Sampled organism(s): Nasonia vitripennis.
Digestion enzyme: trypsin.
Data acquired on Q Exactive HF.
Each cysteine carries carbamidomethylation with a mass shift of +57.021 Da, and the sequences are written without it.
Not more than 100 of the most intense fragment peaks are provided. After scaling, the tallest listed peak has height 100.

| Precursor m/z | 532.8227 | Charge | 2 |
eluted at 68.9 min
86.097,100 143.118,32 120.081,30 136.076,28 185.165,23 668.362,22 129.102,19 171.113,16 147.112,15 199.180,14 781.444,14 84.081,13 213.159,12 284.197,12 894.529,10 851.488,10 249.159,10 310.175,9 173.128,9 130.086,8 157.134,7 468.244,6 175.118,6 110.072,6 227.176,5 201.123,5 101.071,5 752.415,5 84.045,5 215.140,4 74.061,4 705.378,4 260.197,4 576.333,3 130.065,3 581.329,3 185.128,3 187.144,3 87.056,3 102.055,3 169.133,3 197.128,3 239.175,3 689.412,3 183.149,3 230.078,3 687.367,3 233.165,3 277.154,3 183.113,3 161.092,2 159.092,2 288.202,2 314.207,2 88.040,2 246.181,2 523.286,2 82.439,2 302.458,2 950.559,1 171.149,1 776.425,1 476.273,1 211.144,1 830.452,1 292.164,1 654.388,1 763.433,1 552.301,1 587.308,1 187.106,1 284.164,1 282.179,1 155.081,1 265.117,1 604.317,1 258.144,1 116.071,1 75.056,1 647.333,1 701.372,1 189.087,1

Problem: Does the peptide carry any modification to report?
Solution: No.

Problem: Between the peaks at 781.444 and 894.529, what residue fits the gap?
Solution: The gap amounts to 113.085; the matching residue is leucine or isoleucine (L/I) at residue mass 113.084.

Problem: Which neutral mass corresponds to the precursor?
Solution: Taking the proton mass 1.00728 off the m/z and then multiplying by 2 gives 1063.631 Da.

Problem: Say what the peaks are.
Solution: 147.112 -> y1 | 310.175 -> y2 | 468.244 -> y4 | 581.329 -> y5 | 668.362 -> y6 | 781.444 -> y7 | 894.529 -> y8 | 171.113 -> b2 | 284.197 -> b3 | 129.102 -> y1-H2O | 130.086 -> y1-NH3 | 292.164 -> y2-H2O | 763.433 -> y7-H2O | 143.118 -> a2 | 173.128 -> int(LS-CO) | 183.113 -> int(LS-H2O) | 199.180 -> int(IL-CO) | 201.123 -> int(LS) | 227.176 -> int(IL) | 258.144 -> int(SIG) | 265.117 -> int(TY) | 314.207 -> int(LLS) | 74.061 -> immonium T | 84.081 -> immonium K-NH3 | 86.097 -> immonium L/I | 136.076 -> immonium Y

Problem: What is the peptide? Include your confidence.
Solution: GILLSIGTYK
Match confidence: secure

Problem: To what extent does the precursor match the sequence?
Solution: By calculation the m/z is 532.8211, which means an error of +2.9 ppm.

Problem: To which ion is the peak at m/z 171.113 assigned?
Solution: m/z 171.113 is identified as b2, representing the first 2 residues (GI), charge 1+.

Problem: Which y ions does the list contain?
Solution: y1, y2, y4, y5, y6, y7 and y8.